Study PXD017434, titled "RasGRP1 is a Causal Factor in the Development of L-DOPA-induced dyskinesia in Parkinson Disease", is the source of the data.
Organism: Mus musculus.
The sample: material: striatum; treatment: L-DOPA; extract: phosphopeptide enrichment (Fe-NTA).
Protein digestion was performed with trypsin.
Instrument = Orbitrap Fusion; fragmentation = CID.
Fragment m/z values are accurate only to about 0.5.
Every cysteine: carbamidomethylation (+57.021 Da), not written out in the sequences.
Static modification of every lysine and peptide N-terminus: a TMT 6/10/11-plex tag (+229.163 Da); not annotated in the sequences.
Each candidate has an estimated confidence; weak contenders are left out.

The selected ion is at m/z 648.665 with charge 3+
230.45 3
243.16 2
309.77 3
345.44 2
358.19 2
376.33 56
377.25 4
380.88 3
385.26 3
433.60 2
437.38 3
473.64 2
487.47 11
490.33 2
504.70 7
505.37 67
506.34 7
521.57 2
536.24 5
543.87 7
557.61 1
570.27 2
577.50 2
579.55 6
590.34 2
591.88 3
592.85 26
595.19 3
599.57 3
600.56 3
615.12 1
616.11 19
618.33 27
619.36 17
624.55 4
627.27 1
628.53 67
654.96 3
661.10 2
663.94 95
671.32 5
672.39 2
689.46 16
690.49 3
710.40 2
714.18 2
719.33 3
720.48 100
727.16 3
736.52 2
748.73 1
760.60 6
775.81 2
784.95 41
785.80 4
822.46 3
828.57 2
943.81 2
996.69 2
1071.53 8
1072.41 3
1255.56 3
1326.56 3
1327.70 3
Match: DTTS(ph)PMELAALEK, probability 35% or DT(ph)TSPMELAALEK, probability 35% or DTT(ph)SPMELAALEK, probability 25%
From protein: Phosphofurin acidic cluster sorting protein 1 (Pacs1, Q8K212); Residues: 425-437; Species: Mus musculus
Matched peaks (first sequence): 376.33 [y1+], 505.37 [y2+], 618.33 [y3+], 309.77 [y3++], 689.46 [y4+], 760.60 [y5+], 380.88 [y5++], 437.38 [y6++], 1071.53 [b7+], 536.24 [b7++], 592.85 [b8++], 1255.56 [b9+], 628.53 [b9++], 1326.56 [b10+], 663.94 [b10++], 720.48 [b11++], 784.95 [b12++], 487.47 [b7-H3PO4++], 543.87 [b8-H3PO4++], 579.55 [b9-H3PO4++], 654.96 [b10-H2O++], 671.32 [b11-H3PO4++], 377.25 [y1+ isotope], 506.34 [y2+ isotope], 1072.41 [b7+ isotope], 1327.70 [b10+ isotope]